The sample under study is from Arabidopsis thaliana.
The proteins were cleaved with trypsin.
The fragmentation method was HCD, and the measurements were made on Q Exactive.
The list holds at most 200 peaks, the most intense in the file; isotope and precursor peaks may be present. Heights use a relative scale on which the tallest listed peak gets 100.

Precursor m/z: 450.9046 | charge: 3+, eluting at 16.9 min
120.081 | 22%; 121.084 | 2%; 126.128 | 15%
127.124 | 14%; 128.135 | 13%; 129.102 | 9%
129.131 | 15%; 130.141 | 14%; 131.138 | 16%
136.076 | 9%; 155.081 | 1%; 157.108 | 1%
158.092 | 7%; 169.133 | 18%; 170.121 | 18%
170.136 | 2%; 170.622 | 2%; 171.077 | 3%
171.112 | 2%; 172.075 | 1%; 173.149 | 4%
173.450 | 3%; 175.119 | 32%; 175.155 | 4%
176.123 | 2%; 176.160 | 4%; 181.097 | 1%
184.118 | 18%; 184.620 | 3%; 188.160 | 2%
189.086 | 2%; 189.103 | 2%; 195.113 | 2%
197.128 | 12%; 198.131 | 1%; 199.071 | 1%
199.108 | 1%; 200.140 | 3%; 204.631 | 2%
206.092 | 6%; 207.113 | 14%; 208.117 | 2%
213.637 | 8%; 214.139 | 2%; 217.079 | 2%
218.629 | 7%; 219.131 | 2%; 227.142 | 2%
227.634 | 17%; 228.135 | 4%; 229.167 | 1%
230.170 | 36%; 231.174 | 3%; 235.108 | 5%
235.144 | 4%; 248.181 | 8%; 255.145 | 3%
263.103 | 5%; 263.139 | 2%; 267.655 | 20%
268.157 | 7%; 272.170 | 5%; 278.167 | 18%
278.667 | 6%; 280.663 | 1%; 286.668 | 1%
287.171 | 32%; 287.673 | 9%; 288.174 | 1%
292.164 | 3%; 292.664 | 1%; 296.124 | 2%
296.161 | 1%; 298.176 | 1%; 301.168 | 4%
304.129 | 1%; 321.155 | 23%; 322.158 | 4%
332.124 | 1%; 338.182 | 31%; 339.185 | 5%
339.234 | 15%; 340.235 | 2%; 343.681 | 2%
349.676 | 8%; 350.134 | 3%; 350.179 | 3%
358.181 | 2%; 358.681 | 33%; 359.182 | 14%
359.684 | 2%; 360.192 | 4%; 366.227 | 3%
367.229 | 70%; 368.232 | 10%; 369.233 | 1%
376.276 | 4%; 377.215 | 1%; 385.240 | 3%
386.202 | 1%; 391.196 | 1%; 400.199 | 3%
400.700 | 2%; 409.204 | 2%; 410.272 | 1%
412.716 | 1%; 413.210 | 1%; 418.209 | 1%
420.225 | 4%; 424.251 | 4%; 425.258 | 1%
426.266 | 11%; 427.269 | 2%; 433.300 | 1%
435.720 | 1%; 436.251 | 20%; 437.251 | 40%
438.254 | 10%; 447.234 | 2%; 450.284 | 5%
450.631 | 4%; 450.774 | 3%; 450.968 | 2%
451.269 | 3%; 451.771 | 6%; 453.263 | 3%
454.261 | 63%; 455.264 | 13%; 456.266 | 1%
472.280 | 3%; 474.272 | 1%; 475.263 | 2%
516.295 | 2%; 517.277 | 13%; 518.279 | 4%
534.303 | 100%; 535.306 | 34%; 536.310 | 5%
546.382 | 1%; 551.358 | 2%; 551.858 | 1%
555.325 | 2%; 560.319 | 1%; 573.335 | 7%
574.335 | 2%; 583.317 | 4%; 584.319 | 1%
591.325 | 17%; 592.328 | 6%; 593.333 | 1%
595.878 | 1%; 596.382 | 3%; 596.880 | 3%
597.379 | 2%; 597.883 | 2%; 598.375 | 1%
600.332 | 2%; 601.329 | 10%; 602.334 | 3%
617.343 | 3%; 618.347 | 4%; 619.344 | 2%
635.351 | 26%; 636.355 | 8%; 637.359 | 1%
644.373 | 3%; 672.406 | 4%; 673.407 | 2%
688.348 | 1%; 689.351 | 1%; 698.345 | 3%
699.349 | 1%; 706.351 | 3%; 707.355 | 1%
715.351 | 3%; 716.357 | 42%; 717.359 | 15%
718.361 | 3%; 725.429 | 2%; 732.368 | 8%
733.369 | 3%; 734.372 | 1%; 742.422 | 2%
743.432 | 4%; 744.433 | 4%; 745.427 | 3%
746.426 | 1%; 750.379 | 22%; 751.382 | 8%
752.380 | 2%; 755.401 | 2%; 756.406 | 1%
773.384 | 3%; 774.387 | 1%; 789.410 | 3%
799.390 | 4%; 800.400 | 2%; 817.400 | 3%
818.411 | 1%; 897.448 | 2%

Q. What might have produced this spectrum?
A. [TMT6plex]-HSFDTPVYR
Probability: 99%
Competing matches: nothing close

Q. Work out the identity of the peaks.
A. 534.303 [y4] | 367.229 [b1] | 454.261 [b2] | 716.357 [b4] | 437.251 [y3] | 230.170 [cleaved tag] | 535.306 [y4 isotope] | 358.681 [b4++] | 175.119 [y1] | 338.182 [y2] | 635.351 [y5] | 321.155 [y2-NH3] | 120.081 [imm F] | 750.379 [y6] | 436.251 [b2-H2O] | 267.655 [y4++] | 184.118 [b1++] | 169.133 [int(PV-CO)] | 227.634 [b2++] | 131.138 [reporter ion] | 129.131 [reporter ion] | 717.359 [b4 isotope] | 126.128 [reporter ion] | 339.234 [a1] | 207.113 [int(SF-CO)] | 359.182 [b4++ isotope] | 130.141 [reporter ion] | 127.124 [reporter ion] | 517.277 [y4-NH3] | 455.264 [b2 isotope] | 128.135 [reporter ion] | 197.128 [int(PV)] | 426.266 [a2] | 368.232 [b1 isotope] | 601.329 [b3] | 438.254 [y3 isotope] | 136.076 [imm Y] | 636.355 [y5 isotope] | 732.368 [y6-H2O] | 349.676 [b4-H2O++] | 751.382 [y6 isotope] | 573.335 [a3] | 158.092 [y1-NH3] | 218.629 [b2-H2O++] | 268.157 [y4++ isotope] | 536.310 [y4 2nd isotope] | 235.108 [int(SF)] | 339.185 [y2 isotope] | 263.103 [int(FD)] | 228.135 [b2++ isotope] | 799.390 [b5-H2O] | 518.279 [y4-NH3 isotope] | 322.158 [y2-NH3 isotope] | 235.144 [int(VY-CO)] | 583.317 [b3-H2O] | 420.225 [y3-NH3] | 301.168 [b3++] | 360.192 [int(PVY)] | 733.369 [y6-H2O isotope] | 602.334 [b3 isotope] | 231.174 [cleaved tag isotope] | 350.179 [b4-H2O++ isotope] | 400.199 [b5-H2O++] | 817.400 [b5] | 617.343 [y5-H2O] | 292.164 [b3-H2O++] | 698.345 [b4-H2O] | 718.361 [b4 2nd isotope] | 350.134 [int(SFD)] | 184.620 [b1++ isotope] | 789.410 [a5] | 121.084 [imm F isotope] | 340.235 [a1 isotope] | 359.684 [b4++ 2nd isotope] | 176.123 [y1 isotope] | 516.295 [y4-H2O] | 263.139 [int(VY)] | 427.269 [a2 isotope] | 800.400 [b5-H2O isotope] | 208.117 [int(SF-CO) isotope] | 219.131 [b2-H2O++ isotope] | 409.204 [b5++] | 897.448 [y7] | 752.380 [y6 2nd isotope] | 171.112 [int(TP-CO)] | 400.700 [b5-H2O++ isotope] | 574.335 [a3 isotope] | 170.136 [int(PV-CO) isotope] | 199.108 [int(TP)] | 298.176 [int(TPV)] | 157.108 [y1-H2O] | 181.097 [int(TP-H2O)] | 456.266 [b2 2nd isotope] | 637.359 [y5 2nd isotope] | 699.349 [b4-H2O isotope] | 292.664 [b3-H2O++ isotope] | 369.233 [b1 2nd isotope] | 734.372 [y6-H2O 2nd isotope] | 584.319 [b3-H2O isotope] | 332.124 [int(SFD-H2O)] | 198.131 [int(PV) isotope]

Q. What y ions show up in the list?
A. y1, y2, y3, y4, y5, y6 and y7.

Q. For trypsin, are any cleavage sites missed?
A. None.

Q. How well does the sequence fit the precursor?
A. Calculated m/z: 450.9050; error: -0.8 ppm.